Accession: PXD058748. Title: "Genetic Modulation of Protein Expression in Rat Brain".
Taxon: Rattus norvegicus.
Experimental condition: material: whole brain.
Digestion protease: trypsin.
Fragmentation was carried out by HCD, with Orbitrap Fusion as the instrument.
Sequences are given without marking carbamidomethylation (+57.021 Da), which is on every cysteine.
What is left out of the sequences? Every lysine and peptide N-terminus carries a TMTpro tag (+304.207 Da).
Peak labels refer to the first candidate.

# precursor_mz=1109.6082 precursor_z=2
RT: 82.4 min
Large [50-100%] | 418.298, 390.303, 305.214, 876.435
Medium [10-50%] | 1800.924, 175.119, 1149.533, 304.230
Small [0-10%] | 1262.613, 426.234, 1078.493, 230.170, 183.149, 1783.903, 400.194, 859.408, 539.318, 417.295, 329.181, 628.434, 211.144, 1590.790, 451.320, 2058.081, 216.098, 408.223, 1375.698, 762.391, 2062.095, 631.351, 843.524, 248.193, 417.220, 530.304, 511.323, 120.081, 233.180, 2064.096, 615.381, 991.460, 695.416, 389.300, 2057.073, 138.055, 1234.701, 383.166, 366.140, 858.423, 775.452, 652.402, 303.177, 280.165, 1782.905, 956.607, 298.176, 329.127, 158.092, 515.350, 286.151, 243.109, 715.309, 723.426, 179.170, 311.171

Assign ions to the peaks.
175.119: y1, 303.177: y2, 417.220: y3, 530.304: y4, 631.351: y5, 762.391: y6, 876.435: y7, 991.460: y8, 1078.493: y9, 1149.533: y10, 1262.613: y11, 1375.698: y12, 1590.790: y14, 1800.924: y16, 418.298: b1, 515.350: b2, 628.434: b3, 843.524: b5, 956.607: b6, 158.092: y1-NH3, 286.151: y2-NH3, 400.194: y3-NH3, 858.423: y7-H2O, 859.408: y7-NH3, 1782.905: y16-H2O, 1783.903: y16-NH3, 390.303: a1, 183.149: PL-CO internal, 211.144: PL internal, 216.098: SQ internal, 243.109: NQ internal, 280.165: PLS-H2O internal, 298.176: PLS internal, 311.171: LSQ-H2O internal, 329.181: LSQ internal, 426.234: PLSQ internal, 539.318: PLSQL internal, 652.402: PLSQLL internal, 305.214: intact tag

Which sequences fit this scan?
IPLSQLLASDNMTINQR
Conf.: 0.99

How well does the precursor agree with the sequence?
Calculated m/z 1109.6129 implies an error of -4.2 ppm.

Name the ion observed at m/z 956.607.
The identity of the m/z 956.607 peak is b6: the first 6 residues (IPLSQL), charge 1+.